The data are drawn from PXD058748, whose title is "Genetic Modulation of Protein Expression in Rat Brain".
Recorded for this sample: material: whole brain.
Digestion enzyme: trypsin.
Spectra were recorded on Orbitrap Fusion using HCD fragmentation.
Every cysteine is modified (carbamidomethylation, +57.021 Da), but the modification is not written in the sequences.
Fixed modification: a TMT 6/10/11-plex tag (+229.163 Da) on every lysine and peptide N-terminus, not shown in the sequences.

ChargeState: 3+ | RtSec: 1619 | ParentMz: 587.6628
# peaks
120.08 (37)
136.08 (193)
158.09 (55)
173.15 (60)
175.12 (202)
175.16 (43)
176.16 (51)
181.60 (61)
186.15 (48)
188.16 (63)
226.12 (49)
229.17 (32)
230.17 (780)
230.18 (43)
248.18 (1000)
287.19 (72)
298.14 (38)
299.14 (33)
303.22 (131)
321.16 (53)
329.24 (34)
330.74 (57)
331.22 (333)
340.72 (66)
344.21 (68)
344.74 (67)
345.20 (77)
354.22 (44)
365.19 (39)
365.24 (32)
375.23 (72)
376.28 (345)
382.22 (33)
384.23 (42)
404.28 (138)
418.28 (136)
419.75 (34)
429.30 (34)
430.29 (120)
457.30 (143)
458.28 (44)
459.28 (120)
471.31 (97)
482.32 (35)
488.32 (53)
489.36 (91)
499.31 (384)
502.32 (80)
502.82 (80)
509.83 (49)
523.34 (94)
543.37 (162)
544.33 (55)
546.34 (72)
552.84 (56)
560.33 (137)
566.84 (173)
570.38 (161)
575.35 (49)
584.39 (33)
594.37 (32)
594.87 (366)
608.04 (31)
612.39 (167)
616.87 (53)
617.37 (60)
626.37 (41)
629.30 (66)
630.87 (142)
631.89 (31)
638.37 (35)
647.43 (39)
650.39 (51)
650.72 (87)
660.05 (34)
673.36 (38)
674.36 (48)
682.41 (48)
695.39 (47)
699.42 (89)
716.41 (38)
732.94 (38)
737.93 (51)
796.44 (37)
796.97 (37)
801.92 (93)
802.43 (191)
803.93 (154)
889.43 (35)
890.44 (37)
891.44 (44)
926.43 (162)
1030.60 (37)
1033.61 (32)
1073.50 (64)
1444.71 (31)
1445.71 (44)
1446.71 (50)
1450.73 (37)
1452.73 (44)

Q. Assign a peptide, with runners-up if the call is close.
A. TKFPAEQYYR
Confidence: 0.99

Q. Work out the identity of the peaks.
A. {"intact tag": 230.17, "b1": 331.22, "y1": 175.12, "imm(Y)": 136.08, "b6(2+)": 566.84, "y7": 926.43, "b7(2+)": 630.87, "b3(2+)": 418.28, "a1": 303.22, "b5(2+) isotope": 502.82, "b5(2+)": 502.32, "b2(2+)": 344.74, "y4": 629.30, "y8": 1073.50, "y1-NH3": 158.09, "y2-NH3": 321.16, "imm(F)": 120.08}

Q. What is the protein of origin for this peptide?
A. Translin (Tsn, E9PT79), residues 152 to 161 (other genes whose proteins hold it: 1).

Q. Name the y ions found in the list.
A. y1, y4, y7 and y8.

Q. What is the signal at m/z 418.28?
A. The ion at m/z 418.28 is b3(2+), corresponding to the first 3 residues (TKF), charge 2+.